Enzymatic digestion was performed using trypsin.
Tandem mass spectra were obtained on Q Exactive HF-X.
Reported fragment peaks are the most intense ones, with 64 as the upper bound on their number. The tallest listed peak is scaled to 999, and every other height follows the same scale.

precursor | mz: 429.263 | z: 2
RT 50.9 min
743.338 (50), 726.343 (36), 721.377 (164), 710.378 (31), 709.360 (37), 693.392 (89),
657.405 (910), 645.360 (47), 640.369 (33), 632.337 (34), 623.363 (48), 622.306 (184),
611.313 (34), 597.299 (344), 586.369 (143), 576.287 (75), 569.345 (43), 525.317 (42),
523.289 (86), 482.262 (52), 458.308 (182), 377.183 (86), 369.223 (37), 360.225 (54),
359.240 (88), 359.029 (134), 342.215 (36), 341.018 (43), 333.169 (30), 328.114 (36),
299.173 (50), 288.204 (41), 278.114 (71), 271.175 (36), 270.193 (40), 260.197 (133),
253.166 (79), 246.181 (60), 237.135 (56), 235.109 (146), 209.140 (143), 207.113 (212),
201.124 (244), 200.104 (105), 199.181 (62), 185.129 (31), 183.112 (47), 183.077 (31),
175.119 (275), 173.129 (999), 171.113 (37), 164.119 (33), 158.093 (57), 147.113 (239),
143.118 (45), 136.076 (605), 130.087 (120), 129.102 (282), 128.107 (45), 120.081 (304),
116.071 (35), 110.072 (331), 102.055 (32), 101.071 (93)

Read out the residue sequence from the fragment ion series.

Precursor m/z 429.263, charge 2+, neutral mass 856.511 Da.

y series, reading in from the C-terminus, initial value water plus a proton (19.018):
y1 175.119: +156.101 = R
y2 288.204: +113.085 = L/I
y3 359.240: +71.036 = A
y4 458.308: +99.068 = V
y5 586.369: +128.061 = Q
y6 657.405: +71.036 = A
Final y -> MH+: 200.11 = tentatively L/I + S, or T + V, order unknown

Result: <gap 200.11>AQVALR, incomplete where a mass is shown. I and L are not distinguished.

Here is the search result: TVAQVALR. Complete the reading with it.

The gap of 200.11 is TV, calculated 200.116.
Whole peptide: calculated 856.513 Da, measured 856.511.

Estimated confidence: very strong, 99%
Fragment matches:
* 101.07 = imm Q
* 158.09 = y1-NH3
* 173.13 = a2
* 175.12 = y1
* 183.11 = b2-H2O
* 201.12 = b2
* 270.19 = y2-H2O
* 271.18 = y2-NH3
* 288.20 = y2
* 299.17 = internal VAQ
* 342.22 = y3-NH3
* 359.24 = y3
* 458.31 = y4
* 482.26 = b5-NH3
* 569.35 = y5-NH3
* 586.37 = y5
* 657.41 = y6